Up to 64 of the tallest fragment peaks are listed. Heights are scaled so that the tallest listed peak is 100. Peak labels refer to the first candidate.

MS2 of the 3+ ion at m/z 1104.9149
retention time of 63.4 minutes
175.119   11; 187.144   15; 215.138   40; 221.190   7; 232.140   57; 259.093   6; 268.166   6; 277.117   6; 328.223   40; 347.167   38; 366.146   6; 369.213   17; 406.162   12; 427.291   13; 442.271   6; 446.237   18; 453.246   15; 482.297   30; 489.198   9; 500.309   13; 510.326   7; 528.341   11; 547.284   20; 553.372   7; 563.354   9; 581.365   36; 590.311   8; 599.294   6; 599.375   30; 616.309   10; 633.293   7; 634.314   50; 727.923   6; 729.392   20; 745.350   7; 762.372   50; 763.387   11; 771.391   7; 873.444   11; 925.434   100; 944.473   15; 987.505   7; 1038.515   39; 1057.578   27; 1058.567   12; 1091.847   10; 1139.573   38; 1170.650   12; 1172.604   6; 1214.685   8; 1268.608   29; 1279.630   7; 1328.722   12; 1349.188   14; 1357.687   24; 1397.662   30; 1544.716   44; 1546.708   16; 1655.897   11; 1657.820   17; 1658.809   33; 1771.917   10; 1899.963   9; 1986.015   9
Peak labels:
m/z 175.119: y1+
m/z 232.140: y2+
m/z 347.167: y3+
m/z 446.237: y4+
m/z 547.284: y5+
m/z 634.314: y6+
m/z 762.372: y7+
m/z 925.434: y8+
m/z 1038.515: y9+
m/z 1139.573: y10+
m/z 1268.608: y11+
m/z 1397.662: y12+
m/z 1544.716: y13+
m/z 1657.820: y14+
m/z 1357.687: y25++
m/z 215.138: b2+
m/z 328.223: b3+
m/z 427.291: b4+
m/z 528.341: b5+
m/z 599.375: b6+
m/z 1214.685: b12+
m/z 616.309: y6-H2O+
m/z 745.350: y7-NH3+
m/z 1349.188: y25-NH3++
m/z 510.326: b5-H2O+
m/z 581.365: b6-H2O+
m/z 187.144: a2+
m/z 259.093: internal EE
m/z 268.166: internal PGL
m/z 277.117: internal FE
m/z 369.213: internal VTAP
m/z 406.162: internal FEE
m/z 453.246: internal PGLGQ
m/z 1658.809: y14+ isotope
Top candidate: TLLVTAPGLGQYISGAILFEETLYQSTVDGR
Match confidence: 99%
Other possibilities: none
Formula: C150H238N36O48
Calculated monoisotopic mass: 3311.7289 Da
Matched intensity: 73%
Backbone bonds with an ion: 20 of 30
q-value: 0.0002

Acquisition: Biological source: Nicotiana benthamiana. The sample: material: leaf; treatment: biotin labelling; time: 2 h; extract: streptavidin enrichment of biotinylated proteins. Digest: trypsin. Instrument: Q Exactive; fragmentation: HCD.